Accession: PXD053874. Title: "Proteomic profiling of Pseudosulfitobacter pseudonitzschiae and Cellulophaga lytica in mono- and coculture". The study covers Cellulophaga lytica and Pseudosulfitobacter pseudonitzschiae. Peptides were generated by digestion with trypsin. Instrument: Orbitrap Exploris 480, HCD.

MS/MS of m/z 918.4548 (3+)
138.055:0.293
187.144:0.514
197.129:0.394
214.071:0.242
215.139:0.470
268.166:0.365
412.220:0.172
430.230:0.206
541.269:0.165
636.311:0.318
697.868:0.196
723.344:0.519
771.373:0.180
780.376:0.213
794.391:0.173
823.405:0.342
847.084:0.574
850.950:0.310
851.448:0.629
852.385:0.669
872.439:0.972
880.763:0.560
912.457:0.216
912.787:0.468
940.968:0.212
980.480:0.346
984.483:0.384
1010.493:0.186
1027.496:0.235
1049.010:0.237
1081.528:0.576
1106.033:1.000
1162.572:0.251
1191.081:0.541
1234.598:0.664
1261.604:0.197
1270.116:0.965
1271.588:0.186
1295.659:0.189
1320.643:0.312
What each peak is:
- y5, 636.311
- y6, 723.344
- y7, 852.385
- y8, 980.480
- y9, 1081.528
- y9^2+, 541.269
- y11, 1295.659
- y12^2+, 697.868
- y15^2+, 872.439
- y16^2+, 940.968
- y17^2+, 984.483
- y18^2+, 1049.010
- y19^2+, 1106.033
- y20^2+, 1162.572
- y21^2+, 1191.081
- y22^2+, 1234.598
- y22^3+, 823.405
- y23^2+, 1270.116
- y23^3+, 847.084
- y24^2+, 1320.643
- y24^3+, 880.763
- b2, 215.139
- b5, 430.230
- b10, 1010.493
- b15^2+, 780.376
- y23-NH3^2+, 1261.604
- b2-H2O, 197.129
- b3-H2O, 268.166
- b5-H2O, 412.220
- b15-H2O^2+, 771.373
- a2, 187.144
- prec-H2O^3+, 912.457
- prec-NH3^3+, 912.787
Candidates:
#1 ITASGINESHPHDVTITKESPNYSR (prob. 99%)
Precursor mass error: +0.3 ppm
Intensity explained: 87%
Bonds covered: 18 of 24
Protein: Inosine-5'-monophosphate dehydrogenase (guaB, F0RFY9)
Residues: 466-490
Organism: Cellulophaga lytica
Neutral mass: 2752.343 Da
Order not fixed by the main ion series: P11-D13, P21-R25